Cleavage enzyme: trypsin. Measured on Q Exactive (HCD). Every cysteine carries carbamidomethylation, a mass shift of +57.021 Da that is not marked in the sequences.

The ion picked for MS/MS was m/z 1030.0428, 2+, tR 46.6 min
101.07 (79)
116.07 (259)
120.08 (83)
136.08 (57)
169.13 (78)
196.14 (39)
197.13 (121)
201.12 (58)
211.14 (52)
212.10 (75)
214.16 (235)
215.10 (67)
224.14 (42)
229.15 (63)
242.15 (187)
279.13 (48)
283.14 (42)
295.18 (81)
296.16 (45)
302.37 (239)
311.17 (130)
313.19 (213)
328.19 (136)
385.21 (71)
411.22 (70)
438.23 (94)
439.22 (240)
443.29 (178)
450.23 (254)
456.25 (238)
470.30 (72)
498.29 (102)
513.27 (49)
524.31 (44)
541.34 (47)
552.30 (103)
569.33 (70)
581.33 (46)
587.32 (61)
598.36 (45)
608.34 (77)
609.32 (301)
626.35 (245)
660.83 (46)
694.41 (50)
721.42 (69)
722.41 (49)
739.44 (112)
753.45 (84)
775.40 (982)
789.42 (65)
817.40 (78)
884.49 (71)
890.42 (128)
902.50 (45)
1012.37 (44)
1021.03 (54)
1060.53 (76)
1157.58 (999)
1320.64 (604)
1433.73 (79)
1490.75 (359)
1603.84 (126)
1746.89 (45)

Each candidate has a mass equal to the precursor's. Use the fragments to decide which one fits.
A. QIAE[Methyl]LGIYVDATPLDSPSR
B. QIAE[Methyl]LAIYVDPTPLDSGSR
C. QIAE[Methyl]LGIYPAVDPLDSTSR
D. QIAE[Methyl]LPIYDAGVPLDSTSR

C: QIAE[Methyl]LGIYPAVDPLDSTSR. Tally of matched b and y ions: 14 for A, 8 for B, 18 for C and 9 for D.

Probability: 0.90
What each peak is:
450.23 → y4
775.40 → y7
890.42 → y8
1060.53 → y10
1157.58 → y11
1320.64 → y12
660.83 → y12 2+
1433.73 → y13
1490.75 → y14
1603.84 → y15
1746.89 → y16
242.15 → b2
313.19 → b3
456.25 → b4
569.33 → b5
626.35 → b6
739.44 → b7
902.50 → b8
224.14 → b2-H2O
295.18 → b3-H2O
296.16 → b3-NH3
438.23 → b4-H2O
439.22 → b4-NH3
552.30 → b5-NH3
608.34 → b6-H2O
609.32 → b6-NH3
721.42 → b7-H2O
722.41 → b7-NH3
884.49 → b8-H2O
101.07 → a1
214.16 → a2
541.34 → a5
598.36 → a6
1021.03 → parent-H2O 2+
211.14 → int. PL
215.10 → int. AE[Methyl]
328.19 → int. IAE[Methyl]
385.21 → int. AE[Methyl]LG
136.08 → imm(Y)